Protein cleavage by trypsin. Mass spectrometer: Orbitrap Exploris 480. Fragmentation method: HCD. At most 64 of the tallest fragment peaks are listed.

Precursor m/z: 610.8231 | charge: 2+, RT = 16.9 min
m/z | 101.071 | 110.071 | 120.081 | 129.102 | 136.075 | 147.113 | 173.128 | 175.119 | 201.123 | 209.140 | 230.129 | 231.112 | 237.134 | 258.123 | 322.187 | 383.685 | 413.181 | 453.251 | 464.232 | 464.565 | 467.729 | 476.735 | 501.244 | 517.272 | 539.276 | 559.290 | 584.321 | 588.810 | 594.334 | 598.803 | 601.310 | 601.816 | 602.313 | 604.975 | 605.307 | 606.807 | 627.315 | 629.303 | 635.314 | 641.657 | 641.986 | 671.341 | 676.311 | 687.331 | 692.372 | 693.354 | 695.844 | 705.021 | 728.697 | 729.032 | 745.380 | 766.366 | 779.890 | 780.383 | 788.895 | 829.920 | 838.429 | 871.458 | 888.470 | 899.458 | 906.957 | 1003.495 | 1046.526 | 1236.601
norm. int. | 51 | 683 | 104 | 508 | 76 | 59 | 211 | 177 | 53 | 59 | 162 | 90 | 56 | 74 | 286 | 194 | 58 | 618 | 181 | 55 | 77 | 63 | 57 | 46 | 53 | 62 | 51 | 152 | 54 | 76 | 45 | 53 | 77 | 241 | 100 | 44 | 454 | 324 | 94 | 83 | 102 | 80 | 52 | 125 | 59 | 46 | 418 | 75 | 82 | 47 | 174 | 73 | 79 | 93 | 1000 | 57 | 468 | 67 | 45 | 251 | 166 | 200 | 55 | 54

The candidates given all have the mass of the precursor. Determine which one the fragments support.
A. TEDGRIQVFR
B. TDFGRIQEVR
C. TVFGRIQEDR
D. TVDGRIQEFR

Candidate D: TVDGRIQEFR.

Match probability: 0.99
Peak assignments:
imm(Q): 101.071
imm(F): 120.081
a2: 173.128
y1: 175.119
b2: 201.123
y2: 322.187
y7^2: 453.251
p-H2O^2: 601.816
p-NH3^2: 602.313
y5: 692.372
a8: 871.458
y7-NH3: 888.470
b8: 899.458
y8-NH3: 1003.495
b9: 1046.526